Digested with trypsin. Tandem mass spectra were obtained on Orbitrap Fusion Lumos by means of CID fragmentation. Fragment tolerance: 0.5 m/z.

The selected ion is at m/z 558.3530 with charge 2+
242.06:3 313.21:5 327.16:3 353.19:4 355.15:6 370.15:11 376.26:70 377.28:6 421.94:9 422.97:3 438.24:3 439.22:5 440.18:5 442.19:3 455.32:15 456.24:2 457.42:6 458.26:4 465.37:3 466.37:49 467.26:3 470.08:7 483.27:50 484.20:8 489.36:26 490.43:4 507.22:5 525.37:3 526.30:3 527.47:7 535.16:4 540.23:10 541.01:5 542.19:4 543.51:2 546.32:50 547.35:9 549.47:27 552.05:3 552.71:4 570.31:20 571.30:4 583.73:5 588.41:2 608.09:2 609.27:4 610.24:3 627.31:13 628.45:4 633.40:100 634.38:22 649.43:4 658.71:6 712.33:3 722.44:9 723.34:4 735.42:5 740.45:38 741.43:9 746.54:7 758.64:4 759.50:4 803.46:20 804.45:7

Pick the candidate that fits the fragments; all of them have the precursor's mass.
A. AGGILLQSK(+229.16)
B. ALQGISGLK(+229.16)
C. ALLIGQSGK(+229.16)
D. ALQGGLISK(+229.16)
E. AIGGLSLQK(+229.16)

ALQGISGLK(+229.16), choice B.

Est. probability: 99%
Peaks accounted for:
ion	m/z
b3	313.21
b4-NH3	353.19
b4	370.15
y1	376.26
y1 M+1	377.28
a5	455.32
y7(2+)	466.37
b5	483.27
b5 M+1	484.20
y2	489.36
y2 M+1	490.43
y3	546.32
y3 M+1	547.35
parent-H2O(2+)	549.47
b6	570.31
b6 M+1	571.30
b7-H2O	609.27
b7	627.31
b7 M+1	628.45
y4	633.40
y4 M+1	634.38
b8-H2O	722.44
b8	740.45
b8 M+1	741.43
y5	746.54
y6	803.46
y6 M+1	804.45